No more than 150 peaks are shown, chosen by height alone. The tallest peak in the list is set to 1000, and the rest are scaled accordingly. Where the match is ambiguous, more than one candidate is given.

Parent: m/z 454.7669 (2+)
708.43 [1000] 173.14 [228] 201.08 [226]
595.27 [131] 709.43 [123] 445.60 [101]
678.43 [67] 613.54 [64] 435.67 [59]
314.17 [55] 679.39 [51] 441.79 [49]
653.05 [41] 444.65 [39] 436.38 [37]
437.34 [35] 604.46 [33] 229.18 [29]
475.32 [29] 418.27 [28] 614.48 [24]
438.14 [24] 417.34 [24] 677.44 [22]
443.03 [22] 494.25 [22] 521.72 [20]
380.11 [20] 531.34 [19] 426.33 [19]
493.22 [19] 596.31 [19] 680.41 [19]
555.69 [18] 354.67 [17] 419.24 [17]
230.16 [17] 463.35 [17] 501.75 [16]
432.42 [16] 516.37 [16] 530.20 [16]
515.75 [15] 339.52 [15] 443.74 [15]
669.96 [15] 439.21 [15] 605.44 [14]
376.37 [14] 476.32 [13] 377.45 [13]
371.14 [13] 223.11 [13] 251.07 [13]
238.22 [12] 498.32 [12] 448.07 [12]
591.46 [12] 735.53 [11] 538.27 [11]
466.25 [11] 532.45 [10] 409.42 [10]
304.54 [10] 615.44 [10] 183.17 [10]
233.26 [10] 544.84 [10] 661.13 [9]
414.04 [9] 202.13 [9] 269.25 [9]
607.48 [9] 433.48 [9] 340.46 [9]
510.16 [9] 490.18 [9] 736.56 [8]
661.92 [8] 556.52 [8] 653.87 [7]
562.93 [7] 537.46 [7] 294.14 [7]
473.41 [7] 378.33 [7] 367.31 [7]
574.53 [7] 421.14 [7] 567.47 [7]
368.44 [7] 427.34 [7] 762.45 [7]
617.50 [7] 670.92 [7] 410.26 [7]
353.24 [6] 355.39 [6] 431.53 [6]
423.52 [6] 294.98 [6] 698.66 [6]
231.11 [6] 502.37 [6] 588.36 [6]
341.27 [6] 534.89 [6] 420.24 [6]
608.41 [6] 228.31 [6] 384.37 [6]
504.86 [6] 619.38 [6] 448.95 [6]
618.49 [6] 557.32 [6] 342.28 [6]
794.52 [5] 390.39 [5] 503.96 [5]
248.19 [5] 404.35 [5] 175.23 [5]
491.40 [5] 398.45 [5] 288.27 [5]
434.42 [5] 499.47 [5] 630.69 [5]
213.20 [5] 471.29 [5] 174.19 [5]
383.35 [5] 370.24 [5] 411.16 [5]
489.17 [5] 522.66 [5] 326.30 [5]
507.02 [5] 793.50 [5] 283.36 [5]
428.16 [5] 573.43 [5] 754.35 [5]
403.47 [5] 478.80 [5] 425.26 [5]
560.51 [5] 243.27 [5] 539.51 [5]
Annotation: y5 at 595.27 | y6 +L at 708.43 | b2 +TV at 201.08 | b3 +L at 314.17 | a2 at 173.14 | precursor-H2O(2+) at 445.60 | y5 isotope at 596.31 | y6 isotope at 709.43
Potential peptides:
1. TVLGMLFK 90%
Modifications: none; Chemical formula: C43H73N9O10S; Matched intensity: 51%; Bonds covered: 2 of 7; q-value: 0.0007; Neutral mass: 907.519 Da; Order not shown by the fragments: T1-V2, G4-K8

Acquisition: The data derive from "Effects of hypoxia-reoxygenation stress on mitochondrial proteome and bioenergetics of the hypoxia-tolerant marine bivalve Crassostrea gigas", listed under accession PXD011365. The sample material stems from Magallana gigas. Sample conditions: material: gill mitochondria; extract: phosphoprotein-enriched mitochondrial proteins. Digestion: trypsin. Low-resolution MS/MS; allow 0.5 m/z on fragment masses.